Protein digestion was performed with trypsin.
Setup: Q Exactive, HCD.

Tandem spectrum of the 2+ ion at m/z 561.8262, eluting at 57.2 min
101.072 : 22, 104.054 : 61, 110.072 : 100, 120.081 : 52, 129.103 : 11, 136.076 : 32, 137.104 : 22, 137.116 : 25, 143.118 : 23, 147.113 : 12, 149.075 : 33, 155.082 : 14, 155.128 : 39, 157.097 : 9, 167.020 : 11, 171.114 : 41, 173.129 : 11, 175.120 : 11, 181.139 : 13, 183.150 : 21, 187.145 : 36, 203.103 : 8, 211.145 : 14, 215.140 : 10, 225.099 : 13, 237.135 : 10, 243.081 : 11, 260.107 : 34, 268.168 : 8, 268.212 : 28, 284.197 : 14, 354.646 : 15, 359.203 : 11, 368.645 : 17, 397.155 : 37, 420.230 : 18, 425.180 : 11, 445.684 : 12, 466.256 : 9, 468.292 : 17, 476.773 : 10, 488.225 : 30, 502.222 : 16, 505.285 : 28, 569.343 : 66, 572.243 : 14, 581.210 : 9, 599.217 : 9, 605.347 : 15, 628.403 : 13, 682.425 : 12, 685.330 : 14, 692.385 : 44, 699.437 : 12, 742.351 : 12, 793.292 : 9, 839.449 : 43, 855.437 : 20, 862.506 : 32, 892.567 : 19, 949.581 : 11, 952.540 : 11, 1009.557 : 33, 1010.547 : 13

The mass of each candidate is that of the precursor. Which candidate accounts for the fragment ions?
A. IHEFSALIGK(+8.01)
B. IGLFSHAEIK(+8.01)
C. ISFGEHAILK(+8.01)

Candidate B. Compare the matched b and y ions: 4 for A, 14 for B and 6 for C.

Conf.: 99%
Assigned peaks:
mz,ion
110.072,imm(H)
120.081,imm(F)
137.116,y(1)-H2O
143.118,a(2)
155.128,y(1)
171.114,b(2)
268.212,y(2)
284.197,b(3)
420.230,y(7)^2
425.180,internal SHAE
468.292,y(4)
476.773,y(8)^2
505.285,y(9)^2
605.347,y(5)
692.385,y(6)
839.449,y(7)
855.437,b(8)
952.540,y(8)
1009.557,y(9)